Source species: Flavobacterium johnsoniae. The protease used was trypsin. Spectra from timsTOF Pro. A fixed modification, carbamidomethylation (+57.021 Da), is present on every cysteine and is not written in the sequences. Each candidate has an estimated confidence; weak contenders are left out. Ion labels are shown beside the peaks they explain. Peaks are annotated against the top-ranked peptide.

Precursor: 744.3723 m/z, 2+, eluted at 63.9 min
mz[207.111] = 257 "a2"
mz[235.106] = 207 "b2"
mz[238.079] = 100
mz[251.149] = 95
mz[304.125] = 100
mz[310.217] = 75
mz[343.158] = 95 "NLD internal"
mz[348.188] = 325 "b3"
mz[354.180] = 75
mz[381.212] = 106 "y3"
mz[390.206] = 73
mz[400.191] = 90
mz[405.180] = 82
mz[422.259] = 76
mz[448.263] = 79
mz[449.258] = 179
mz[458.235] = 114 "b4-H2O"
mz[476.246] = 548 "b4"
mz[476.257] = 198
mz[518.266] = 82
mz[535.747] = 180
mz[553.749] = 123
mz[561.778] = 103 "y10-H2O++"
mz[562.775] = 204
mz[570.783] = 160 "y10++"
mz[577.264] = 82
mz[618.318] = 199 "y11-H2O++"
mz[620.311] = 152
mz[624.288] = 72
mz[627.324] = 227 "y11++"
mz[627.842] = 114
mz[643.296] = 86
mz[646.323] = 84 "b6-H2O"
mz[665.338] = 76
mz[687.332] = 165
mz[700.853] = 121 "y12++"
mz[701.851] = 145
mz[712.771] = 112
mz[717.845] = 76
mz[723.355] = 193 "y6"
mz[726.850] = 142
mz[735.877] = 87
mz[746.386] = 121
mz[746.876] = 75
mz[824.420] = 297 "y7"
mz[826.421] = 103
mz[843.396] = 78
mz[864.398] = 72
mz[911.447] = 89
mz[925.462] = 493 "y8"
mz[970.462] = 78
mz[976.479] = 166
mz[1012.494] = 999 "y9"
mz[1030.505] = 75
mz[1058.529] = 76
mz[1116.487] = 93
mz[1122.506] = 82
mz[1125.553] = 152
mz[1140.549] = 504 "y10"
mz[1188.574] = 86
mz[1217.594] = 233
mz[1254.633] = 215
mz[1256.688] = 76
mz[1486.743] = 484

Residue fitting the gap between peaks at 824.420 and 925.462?
The gap equals 101.042 and corresponds to threonine (T), which has a residue mass of 101.048.

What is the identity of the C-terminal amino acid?
Lysine, symbol K.

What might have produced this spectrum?
SFLQSTTNLDFSK - 0.99

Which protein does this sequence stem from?
Iron complex outermembrane recepter protein (SAMN05444388_101451, A0A1M5GK54), residues 461 to 473; it is shared, with other genes numbering 1.